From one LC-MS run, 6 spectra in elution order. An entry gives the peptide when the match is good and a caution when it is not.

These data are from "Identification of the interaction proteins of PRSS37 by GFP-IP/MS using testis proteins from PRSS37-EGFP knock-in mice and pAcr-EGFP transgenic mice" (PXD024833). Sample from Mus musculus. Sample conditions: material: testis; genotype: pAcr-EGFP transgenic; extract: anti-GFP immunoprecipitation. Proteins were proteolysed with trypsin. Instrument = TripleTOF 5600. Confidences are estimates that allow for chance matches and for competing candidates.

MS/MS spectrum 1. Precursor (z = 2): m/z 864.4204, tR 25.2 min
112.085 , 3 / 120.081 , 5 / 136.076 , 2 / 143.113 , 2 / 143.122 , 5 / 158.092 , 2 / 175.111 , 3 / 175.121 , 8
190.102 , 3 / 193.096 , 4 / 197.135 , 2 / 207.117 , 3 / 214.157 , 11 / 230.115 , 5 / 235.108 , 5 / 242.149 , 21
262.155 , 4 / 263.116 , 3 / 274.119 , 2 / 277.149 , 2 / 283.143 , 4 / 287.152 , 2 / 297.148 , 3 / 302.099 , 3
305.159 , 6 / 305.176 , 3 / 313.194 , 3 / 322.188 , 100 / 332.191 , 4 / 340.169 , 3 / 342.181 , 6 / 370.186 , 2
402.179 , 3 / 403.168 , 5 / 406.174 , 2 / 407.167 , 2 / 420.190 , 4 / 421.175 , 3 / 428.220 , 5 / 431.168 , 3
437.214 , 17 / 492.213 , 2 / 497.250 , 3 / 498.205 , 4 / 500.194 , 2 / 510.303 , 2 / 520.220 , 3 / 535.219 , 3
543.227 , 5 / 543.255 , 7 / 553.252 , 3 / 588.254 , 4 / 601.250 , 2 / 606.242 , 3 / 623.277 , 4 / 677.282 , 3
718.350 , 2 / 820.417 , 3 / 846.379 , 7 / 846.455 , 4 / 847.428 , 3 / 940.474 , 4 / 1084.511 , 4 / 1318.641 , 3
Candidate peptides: no confident match

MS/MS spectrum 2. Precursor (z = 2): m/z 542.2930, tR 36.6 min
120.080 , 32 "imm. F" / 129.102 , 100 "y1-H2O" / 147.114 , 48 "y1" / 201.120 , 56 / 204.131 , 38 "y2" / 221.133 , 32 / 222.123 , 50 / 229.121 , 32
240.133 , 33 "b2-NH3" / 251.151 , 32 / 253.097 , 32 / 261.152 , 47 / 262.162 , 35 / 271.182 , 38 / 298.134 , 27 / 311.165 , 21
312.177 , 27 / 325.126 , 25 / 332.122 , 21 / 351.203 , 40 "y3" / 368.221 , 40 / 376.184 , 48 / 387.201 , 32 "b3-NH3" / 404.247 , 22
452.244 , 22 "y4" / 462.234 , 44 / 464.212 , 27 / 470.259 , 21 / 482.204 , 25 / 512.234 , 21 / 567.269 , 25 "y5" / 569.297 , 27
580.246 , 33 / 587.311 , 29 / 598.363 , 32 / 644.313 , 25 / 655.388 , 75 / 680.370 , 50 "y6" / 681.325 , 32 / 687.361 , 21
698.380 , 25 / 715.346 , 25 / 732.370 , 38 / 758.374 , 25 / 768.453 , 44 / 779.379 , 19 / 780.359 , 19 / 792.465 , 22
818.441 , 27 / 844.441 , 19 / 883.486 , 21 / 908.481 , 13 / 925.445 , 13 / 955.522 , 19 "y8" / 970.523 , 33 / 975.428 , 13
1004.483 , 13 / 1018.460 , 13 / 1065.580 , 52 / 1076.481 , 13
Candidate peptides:
* QKFLDTFGK	98%
Bonds covered: 7 of 8; Source protein: Intraflagellar transport protein 80 homolog (Ift80, Q8K057); Residues: 720-728; Order not shown by the fragments: K2-F3

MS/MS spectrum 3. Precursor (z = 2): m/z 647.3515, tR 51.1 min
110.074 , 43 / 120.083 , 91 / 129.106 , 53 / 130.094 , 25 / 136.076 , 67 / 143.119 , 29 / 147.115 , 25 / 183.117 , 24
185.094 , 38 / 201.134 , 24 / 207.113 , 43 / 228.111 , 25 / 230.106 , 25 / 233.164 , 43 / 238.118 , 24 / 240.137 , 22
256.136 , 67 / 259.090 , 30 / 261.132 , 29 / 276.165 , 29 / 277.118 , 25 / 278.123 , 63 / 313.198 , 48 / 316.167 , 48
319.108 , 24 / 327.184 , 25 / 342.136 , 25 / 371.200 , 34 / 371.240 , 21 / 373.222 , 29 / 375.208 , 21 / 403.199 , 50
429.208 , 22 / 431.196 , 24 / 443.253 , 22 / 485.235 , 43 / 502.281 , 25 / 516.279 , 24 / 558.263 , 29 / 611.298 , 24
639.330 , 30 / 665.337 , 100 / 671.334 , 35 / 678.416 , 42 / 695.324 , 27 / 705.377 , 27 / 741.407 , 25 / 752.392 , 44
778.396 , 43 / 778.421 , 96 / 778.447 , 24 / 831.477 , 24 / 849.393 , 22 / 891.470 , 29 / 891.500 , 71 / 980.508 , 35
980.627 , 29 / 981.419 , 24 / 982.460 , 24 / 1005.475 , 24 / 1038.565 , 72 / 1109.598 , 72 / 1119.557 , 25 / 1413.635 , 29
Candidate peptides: unassigned

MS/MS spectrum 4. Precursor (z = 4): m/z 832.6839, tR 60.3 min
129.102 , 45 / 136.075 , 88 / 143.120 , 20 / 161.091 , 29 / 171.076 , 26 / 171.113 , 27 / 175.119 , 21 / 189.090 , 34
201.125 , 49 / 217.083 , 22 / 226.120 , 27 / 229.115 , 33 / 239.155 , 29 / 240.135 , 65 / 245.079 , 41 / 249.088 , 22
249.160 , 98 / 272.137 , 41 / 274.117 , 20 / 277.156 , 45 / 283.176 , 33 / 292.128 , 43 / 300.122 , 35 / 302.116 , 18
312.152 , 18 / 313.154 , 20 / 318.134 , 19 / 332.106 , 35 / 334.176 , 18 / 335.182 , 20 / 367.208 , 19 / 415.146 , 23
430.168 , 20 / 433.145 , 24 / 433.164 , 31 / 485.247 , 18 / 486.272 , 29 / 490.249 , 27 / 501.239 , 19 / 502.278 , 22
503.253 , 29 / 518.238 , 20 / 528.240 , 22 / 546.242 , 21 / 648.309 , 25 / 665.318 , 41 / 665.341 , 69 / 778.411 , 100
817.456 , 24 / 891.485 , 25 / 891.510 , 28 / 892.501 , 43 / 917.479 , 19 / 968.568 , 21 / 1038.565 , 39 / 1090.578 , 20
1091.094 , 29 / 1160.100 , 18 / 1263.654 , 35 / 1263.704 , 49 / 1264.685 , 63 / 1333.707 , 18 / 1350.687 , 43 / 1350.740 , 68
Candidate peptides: no peptide assigned

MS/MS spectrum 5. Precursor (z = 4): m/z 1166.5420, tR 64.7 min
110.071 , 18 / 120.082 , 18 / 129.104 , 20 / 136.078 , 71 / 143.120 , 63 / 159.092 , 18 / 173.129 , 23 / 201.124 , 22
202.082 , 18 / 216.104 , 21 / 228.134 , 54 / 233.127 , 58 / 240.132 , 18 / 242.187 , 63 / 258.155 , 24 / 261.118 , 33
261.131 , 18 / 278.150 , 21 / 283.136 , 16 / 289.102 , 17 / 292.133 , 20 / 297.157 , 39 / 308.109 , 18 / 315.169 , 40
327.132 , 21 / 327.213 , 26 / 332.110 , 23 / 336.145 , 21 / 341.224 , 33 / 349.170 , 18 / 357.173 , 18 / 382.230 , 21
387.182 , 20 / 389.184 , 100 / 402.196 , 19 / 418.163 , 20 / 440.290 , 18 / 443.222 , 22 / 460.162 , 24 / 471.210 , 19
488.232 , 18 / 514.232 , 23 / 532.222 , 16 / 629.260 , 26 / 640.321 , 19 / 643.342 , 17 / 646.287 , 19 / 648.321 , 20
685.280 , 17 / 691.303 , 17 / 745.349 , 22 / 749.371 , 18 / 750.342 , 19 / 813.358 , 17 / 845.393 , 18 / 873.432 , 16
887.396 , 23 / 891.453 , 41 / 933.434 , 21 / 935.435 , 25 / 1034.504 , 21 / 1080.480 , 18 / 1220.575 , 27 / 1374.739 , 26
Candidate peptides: none found

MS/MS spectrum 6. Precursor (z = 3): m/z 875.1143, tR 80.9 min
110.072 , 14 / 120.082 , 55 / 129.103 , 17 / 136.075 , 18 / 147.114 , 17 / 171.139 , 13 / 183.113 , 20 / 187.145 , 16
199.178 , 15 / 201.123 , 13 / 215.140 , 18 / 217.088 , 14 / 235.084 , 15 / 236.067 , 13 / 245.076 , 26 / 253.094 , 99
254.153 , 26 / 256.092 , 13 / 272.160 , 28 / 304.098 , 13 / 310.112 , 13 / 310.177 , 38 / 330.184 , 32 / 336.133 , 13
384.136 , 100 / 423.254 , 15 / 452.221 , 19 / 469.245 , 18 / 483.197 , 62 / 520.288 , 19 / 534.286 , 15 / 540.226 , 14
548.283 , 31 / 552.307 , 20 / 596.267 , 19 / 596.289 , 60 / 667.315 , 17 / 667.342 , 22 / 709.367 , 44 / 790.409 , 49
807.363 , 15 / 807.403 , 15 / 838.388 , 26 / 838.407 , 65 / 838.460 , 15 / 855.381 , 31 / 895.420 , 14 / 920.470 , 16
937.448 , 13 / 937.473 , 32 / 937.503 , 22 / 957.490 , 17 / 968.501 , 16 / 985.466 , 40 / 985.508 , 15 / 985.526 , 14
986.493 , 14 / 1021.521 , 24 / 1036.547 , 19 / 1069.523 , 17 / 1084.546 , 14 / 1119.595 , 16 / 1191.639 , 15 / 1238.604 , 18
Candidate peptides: no reliable match